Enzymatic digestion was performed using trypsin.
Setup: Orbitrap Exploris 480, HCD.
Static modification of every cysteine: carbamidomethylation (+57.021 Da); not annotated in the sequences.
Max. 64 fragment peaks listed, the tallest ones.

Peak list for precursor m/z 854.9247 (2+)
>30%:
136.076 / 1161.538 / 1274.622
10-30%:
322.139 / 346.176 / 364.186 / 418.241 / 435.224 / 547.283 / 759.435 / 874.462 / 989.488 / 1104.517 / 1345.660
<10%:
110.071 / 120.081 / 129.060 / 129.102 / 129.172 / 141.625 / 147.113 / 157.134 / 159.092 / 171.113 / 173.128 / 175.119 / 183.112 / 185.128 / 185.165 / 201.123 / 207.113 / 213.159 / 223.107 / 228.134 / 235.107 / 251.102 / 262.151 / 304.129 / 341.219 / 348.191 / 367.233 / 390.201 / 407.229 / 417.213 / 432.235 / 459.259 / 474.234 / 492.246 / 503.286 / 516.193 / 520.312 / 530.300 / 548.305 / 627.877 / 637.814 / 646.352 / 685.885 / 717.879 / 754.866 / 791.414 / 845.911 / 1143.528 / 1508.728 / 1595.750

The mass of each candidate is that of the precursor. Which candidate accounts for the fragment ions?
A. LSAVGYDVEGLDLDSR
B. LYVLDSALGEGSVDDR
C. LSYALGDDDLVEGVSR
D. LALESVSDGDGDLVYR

LSYALGDDDLVEGVSR, option C. b and y ions matched: 6 for A, 3 for B, 20 for C and 3 for D.

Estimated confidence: 0.99
Interpreted peaks:
| m/z | ion |
|---|---|
| 136.076 | imm Y |
| 157.134 | int(AL-CO) |
| 171.113 | int(LG) |
| 173.128 | a(2)+ |
| 175.119 | y(1)+ |
| 183.112 | b(2)-H2O+ |
| 185.128 | int(AL) |
| 185.165 | int(LV-CO) |
| 201.123 | b(2)+ |
| 207.113 | int(YA-CO) |
| 213.159 | int(LV) |
| 223.107 | int(SY-CO) |
| 235.107 | int(YA) |
| 251.102 | int(SY) |
| 262.151 | y(2)+ |
| 304.129 | int(SYA-H2O) |
| 322.139 | int(SYA) |
| 346.176 | b(3)-H2O+ |
| 348.191 | int(YAL) |
| 364.186 | b(3)+ |
| 407.229 | a(4)+ |
| 417.213 | b(4)-H2O+ |
| 418.241 | y(4)+ |
| 435.224 | b(4)+ |
| 520.312 | a(5)+ |
| 530.300 | b(5)-H2O+ |
| 547.283 | y(5)+ |
| 548.305 | b(5)+ |
| 637.814 | y(12)++ |
| 646.352 | y(6)+ |
| 754.866 | y(14)++ |
| 759.435 | y(7)+ |
| 845.911 | prec-H2O++ |
| 874.462 | y(8)+ |
| 989.488 | y(9)+ |
| 1104.517 | y(10)+ |
| 1143.528 | y(11)-H2O+ |
| 1161.538 | y(11)+ |
| 1274.622 | y(12)+ |
| 1345.660 | y(13)+ |
| 1508.728 | y(14)+ |
| 1595.750 | y(15)+ |